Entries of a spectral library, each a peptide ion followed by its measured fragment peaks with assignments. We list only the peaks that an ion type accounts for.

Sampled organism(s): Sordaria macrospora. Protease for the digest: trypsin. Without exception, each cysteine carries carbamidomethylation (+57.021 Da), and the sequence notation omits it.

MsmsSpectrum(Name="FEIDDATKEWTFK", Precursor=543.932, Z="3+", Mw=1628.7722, peak_mz=[120.081, 129.102, 130.087, 147.113, 201.123, 229.117, 230.150, 231.062, 249.123, 276.171, 277.118, 294.181, 302.099, 344.145, 395.229, 403.147, 563.283, 581.308, 620.793, 660.286, 668.331, 692.342, 710.350, 741.862, 742.345, 838.443, 939.492, 1010.535, 1125.560, 1222.567, 1240.583, 1353.672, 1464.698], I=[100, 13, 6, 10, 3, 3, 2, 3, 41, 2, 18, 10, 2, 6, 6, 1, 7, 8, 7, 1, 2, 4, 11, 4, 1, 12, 14, 10, 10, 2, 14, 15, 6], annotation=["imm. F", "y1-H2O+", "y1-NH3+", "y1+", "int. ID-CO", "int. ID", "int. TK", "int. DD", "a2+", "y2-H2O+", "b2+", "y2+", "int. DDA", "int. IDD", "y3+", "int. DDAT", "y9++", "y4+", "y10++", "b11-NH3++", "y11-H2O++", "y5-H2O+", "y5+", "y12++", "b12++", "y6+", "y7+", "y8+", "y9+", "y10-H2O+", "y10+", "y11+", "y12-H2O+"])
P(correct): 0.99

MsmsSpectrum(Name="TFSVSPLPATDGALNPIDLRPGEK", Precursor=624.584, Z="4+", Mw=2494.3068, peak_mz=[183.149, 185.092, 187.107, 211.144, 221.128, 228.134, 244.093, 249.124, 270.144, 274.139, 298.175, 318.145, 326.170, 345.138, 357.177, 385.171, 417.213, 430.232, 504.243, 513.227, 522.253, 586.330, 601.298, 619.303, 699.413, 714.385, 732.388, 814.442, 873.961, 927.519, 1024.578, 1121.583, 1138.618, 1251.703, 1379.750, 1595.827, 1745.911, 1763.920], I=[13, 6, 6, 7, 53, 7, 6, 17, 9, 4, 5, 11, 4, 4, 4, 10, 4, 11, 10, 6, 7, 6, 5, 6, 47, 9, 8, 29, 4, 7, 100, 3, 25, 7, 15, 17, 15, 30], annotation=["int. PL-CO", "int. SP", "int. SV", "int. PL", "a2+", "int. LN", "int. DGA", "b2+", "int. PAT", "int. SVS", "int. SPL", "b3-H2O+", "int. PID", "int. ATDG", "int. DGAL", "int. PATD", "b4-H2O+", "y4+", "b5-H2O+", "int. PATDGA", "b5+", "y5+", "b6-H2O+", "b6+", "y6+", "b7-H2O+", "b7+", "y7+", "y17-NH3++", "y8+", "y9+", "y10-NH3+", "y10+", "y11+", "y13+", "y15+", "y17-H2O+", "y17+"])
P(correct): 0.99

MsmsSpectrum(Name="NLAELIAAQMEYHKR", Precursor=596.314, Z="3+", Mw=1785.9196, peak_mz=[143.081, 157.133, 173.092, 175.119, 185.129, 199.181, 200.103, 200.139, 201.087, 211.108, 215.138, 227.175, 228.134, 243.134, 282.145, 298.212, 299.171, 303.211, 314.170, 338.207, 356.220, 427.254, 428.213, 440.271, 487.729, 531.760, 603.335, 623.820, 680.362, 732.379, 744.888, 780.401, 863.417, 973.466, 974.445, 991.473, 1045.491, 1062.514, 1133.550, 1246.637, 1359.720], I=[2, 2, 3, 12, 8, 6, 2, 81, 21, 6, 5, 3, 30, 9, 4, 2, 13, 6, 30, 3, 3, 5, 3, 8, 2, 6, 15, 13, 8, 19, 10, 17, 41, 4, 4, 38, 2, 54, 100, 16, 2], annotation=["int. AA", "int. LA-CO", "int. AE-CO", "y1+", "int. LA", "int. LI-CO", "int. AQ", "a2+", "int. AE", "b2-NH3+", "int. EL-CO", "int. LI", "b2+", "int. EL", "b3-NH3+", "int. LIA", "b3+", "y2+", "int. LAE", "int. ELI-H2O", "int. ELI", "int. LAEL", "b4+", "y3+", "y7-NH3++", "y8++", "y4+", "y10++", "y11++", "y5+", "y12++", "y13++", "y6+", "y7-H2O+", "y7-NH3+", "y7+", "y8-NH3+", "y8+", "y9+", "y10+", "y11+"])
P(correct): 0.99

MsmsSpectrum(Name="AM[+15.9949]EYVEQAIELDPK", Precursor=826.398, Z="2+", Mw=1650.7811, peak_mz=[129.102, 136.076, 147.113, 155.081, 219.079, 226.155, 229.119, 243.133, 244.165, 258.108, 277.085, 284.124, 293.113, 311.133, 329.146, 348.122, 357.176, 359.192, 374.170, 392.182, 440.146, 442.229, 447.186, 472.278, 483.191, 511.183, 546.258, 601.319, 610.252, 714.401, 785.441, 896.468, 913.501, 1024.522, 1042.537, 1141.602, 1304.679, 1415.699, 1433.714], I=[13, 9, 9, 12, 46, 11, 4, 4, 100, 4, 9, 14, 5, 4, 4, 49, 5, 13, 4, 4, 12, 5, 10, 12, 11, 22, 6, 22, 9, 16, 21, 9, 16, 6, 53, 43, 21, 4, 29], annotation=["y1-H2O+", "imm. Y", "y1+", "b2-CH4SO+", "b2+", "y2-H2O+", "int. VE", "int. IE", "y2+", "int. EQ", "int. M[+15.9949]E", "b3-CH4SO+", "int. EY", "int. EQA-H2O", "int. EQA", "b3+", "int. VEQ", "y3+", "int. EYV-H2O", "int. EYV", "int. M[+15.9949]EY", "int. EQAI", "b4-CH4SO+", "y4+", "a4+", "b4+", "b5-CH4SO+", "y5+", "b5+", "y6+", "y7+", "y8-NH3+", "y8+", "y9-H2O+", "y9+", "y10+", "y11+", "y12-H2O+", "y12+"])
P(correct): 0.99

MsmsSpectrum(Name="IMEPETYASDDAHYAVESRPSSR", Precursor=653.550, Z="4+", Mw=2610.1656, peak_mz=[185.092, 199.107, 207.112, 209.090, 217.137, 227.102, 233.096, 235.108, 237.123, 245.132, 261.090, 265.118, 310.139, 328.150, 374.174, 446.236, 494.763, 689.367, 955.937, 1062.465, 1070.983, 1071.475, 1134.547, 1151.581, 1288.651, 1359.678, 1474.702, 1589.719, 1676.740, 1729.777, 1747.794, 1910.858, 1993.884, 2011.919, 2122.934, 2237.983], I=[5, 14, 3, 5, 50, 17, 3, 3, 8, 23, 7, 4, 4, 9, 5, 4, 3, 15, 14, 2, 6, 10, 2, 16, 11, 33, 28, 17, 89, 5, 100, 12, 8, 70, 7, 49], annotation=["int. PS", "int. EP-CO", "int. YA-CO", "int. EP-H2O", "a2+", "int. EP", "int. ME-CO", "int. YA", "int. TY-CO", "b2+", "int. ME", "int. TY", "int. PET-H2O", "int. PET", "b3+", "y4+", "y9++", "y6+", "y17++", "y19-NH3++", "y19++", "y19++ iso1", "y10-NH3+", "y10+", "y11+", "y12+", "y13+", "y14+", "y15+", "y16-H2O+", "y16+", "y17+", "y18-H2O+", "y18+", "y19-H2O+", "y20+"])
P(correct): 0.99

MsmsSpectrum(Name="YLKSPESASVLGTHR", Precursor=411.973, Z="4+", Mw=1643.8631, peak_mz=[136.075, 175.119, 246.108, 249.159, 312.179, 314.132, 452.240, 470.246, 492.280, 565.316, 583.332, 682.391, 718.383, 769.423], I=[100, 29, 6, 29, 8, 4, 7, 90, 4, 9, 76, 5, 6, 12], annotation=["imm. Y", "y1+", "int. SAS", "a2+", "y2+", "int. SPE", "y4-H2O+", "y4+", "b4+", "y5-H2O+", "y5+", "y6+", "b6+", "y7+"])
P(correct): 0.99